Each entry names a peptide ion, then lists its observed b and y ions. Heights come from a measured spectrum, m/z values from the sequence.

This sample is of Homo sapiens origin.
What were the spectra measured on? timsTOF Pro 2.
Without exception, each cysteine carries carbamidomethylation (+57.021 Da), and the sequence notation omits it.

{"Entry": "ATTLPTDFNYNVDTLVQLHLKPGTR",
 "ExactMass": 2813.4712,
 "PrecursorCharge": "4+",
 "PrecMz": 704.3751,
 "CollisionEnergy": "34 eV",
 "mass": [274.140, 333.188, 387.224, 404.743, 430.241, 484.277, 525.314, 558.336, 574.849, 585.324, 631.391, 671.420, 681.914, 700.351, 739.428, 788.962, 808.479, 845.984, 847.420, 921.563, 927.515, 961.463, 984.537, 1049.621, 1058.071, 1115.584, 1124.526, 1148.690, 1166.108, 1238.569, 1337.637],
 "intensity": [23, 17, 30, 35, 100, 12, 16, 36, 23, 16, 28, 5, 22, 14, 77, 38, 32, 43, 14, 10, 32, 15, 21, 27, 14, 13, 8, 13, 33, 21, 10],
 "annotation": ["b3", "y3", "b4", "y7^2", "y4", "b5", "y9^2", "y5", "y10^2", "b6", "y11^2", "y6", "y12^2", "b7", "y13^2", "y14^2", "y7", "y15^2", "b8", "y8", "y16^2", "b9", "y17^2", "y9", "y18^2", "y19^2", "b10", "y10", "y20^2", "b11", "b12"]}

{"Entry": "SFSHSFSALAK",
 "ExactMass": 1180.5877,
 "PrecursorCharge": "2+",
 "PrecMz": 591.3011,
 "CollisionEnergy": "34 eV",
 "mass": [218.150, 235.108, 322.140, 331.234, 402.271, 459.199, 489.303, 546.231, 636.372, 693.299, 723.404, 780.331, 851.368, 860.462, 947.495, 964.452, 1035.489, 1094.563],
 "intensity": [68, 41, 50, 38, 65, 31, 86, 71, 46, 13, 100, 40, 76, 43, 34, 32, 24, 11],
 "annotation": ["y2", "b2", "b3", "y3", "y4", "b4", "y5", "b5", "y6", "b6", "y7", "b7", "b8", "y8", "y9", "b9", "b10", "y10"]}

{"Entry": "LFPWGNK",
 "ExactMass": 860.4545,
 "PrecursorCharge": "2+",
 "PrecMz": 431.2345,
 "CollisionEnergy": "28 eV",
 "mass": [261.156, 261.160, 504.257, 601.309, 601.313, 748.378],
 "intensity": [69, 63, 100, 47, 62, 34],
 "annotation": ["y2", "b2", "y4", "y5", "b5", "y6"]}

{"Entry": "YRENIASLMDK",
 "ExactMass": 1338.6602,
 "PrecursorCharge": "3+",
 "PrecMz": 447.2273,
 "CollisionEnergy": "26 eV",
 "mass": [262.140, 320.172, 338.674, 393.180, 449.214, 506.264, 563.257, 588.806, 593.296, 664.333, 676.341, 747.378, 834.410],
 "intensity": [68, 72, 25, 73, 92, 79, 84, 41, 88, 100, 61, 39, 65],
 "annotation": ["y2", "b2", "b5^2", "y3", "b3", "y4", "b4", "y10^2", "y5", "y6", "b5", "b6", "b7"]}

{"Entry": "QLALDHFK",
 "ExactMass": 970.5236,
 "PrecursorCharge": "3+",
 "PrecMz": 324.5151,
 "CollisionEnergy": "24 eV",
 "mass": [294.181, 365.698, 431.240, 546.267, 659.351, 730.388],
 "intensity": [43, 37, 100, 85, 47, 21],
 "annotation": ["y2", "y6^2", "y3", "y4", "y5", "y6"]}

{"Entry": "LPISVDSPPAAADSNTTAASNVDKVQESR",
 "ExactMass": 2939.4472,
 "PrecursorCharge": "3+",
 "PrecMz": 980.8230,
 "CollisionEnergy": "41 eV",
 "mass": [510.329, 625.356, 746.416, 1074.554, 1115.041, 1216.070],
 "intensity": [48, 41, 100, 38, 70, 75],
 "annotation": ["b5", "b6", "y6", "y9", "y22^2", "y24^2"]}

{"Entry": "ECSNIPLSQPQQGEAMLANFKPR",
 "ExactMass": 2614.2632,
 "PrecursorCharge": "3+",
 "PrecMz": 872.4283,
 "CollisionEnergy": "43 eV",
 "mass": [272.172, 491.155, 547.335, 604.240, 681.353, 732.415, 793.909, 814.376, 845.499, 901.408, 976.540, 1006.523, 1063.065, 1120.086, 1163.602, 1233.641, 1361.699],
 "intensity": [36, 31, 39, 31, 31, 15, 95, 21, 24, 24, 37, 100, 40, 4, 47, 17, 9],
 "annotation": ["y2", "b4", "y4", "b5", "y12^2", "y6", "y14^2", "b7", "y7", "b8", "y8", "y18^2", "y19^2", "y20^2", "y21^2", "y11", "y12"]}